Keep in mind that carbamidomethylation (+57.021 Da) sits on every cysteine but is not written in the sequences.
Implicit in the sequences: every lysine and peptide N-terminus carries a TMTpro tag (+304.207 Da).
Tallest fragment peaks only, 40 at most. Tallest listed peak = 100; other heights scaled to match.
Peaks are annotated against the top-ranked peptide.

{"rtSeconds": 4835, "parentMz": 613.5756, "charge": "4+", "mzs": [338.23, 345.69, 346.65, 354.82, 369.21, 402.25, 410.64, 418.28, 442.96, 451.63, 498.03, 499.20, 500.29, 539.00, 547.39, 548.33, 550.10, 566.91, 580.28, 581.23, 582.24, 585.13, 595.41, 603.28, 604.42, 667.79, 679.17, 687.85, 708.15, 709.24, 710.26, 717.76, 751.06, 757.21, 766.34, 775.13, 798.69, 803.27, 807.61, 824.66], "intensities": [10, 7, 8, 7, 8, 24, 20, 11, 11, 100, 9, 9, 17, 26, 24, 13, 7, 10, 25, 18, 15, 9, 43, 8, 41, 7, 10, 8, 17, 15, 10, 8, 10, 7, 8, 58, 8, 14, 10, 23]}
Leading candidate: no confident match
Observed mass: 2450.273 Da

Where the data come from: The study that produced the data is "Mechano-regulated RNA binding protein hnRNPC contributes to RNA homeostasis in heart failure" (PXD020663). Species of origin: Homo sapiens. The digestion used trypsin. Acquired on Orbitrap Fusion Lumos with CID. Low-resolution MS/MS; allow 0.5 m/z on fragment masses.